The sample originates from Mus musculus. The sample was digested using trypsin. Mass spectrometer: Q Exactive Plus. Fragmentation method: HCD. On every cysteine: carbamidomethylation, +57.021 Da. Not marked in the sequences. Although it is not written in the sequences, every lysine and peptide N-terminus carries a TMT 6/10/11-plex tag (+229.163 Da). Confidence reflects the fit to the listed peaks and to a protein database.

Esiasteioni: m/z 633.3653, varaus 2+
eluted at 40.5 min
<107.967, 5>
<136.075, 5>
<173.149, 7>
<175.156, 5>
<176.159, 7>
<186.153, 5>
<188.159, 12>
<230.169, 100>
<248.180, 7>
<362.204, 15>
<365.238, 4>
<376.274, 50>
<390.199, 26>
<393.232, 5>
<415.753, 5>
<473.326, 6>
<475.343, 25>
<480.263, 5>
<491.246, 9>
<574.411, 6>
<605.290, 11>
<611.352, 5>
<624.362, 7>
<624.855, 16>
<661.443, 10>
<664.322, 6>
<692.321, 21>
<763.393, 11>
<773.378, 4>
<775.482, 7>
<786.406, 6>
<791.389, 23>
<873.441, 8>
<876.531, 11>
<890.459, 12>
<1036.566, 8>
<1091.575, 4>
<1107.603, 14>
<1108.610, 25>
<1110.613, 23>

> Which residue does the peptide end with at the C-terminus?
Lysine, written K.

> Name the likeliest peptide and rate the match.
CTNSVVK
Match confidence: 99%

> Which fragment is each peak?
tag ion 230.169
y1 376.274
b1 390.199
y2 475.343
b5 791.389
b4 692.321
parent-17^2 624.855
a1 362.204
b6 890.459
b3 605.290
y6 876.531
a5 763.393
y4 661.443
b2 491.246
parent-18^2 624.362
y5 775.482
y3 574.411
a4 664.322
b5-18 773.378

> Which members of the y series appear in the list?
y1, y2, y3, y4, y5 and y6.

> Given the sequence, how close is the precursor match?
The error is -4.3 ppm, given a calculated m/z of 633.3680.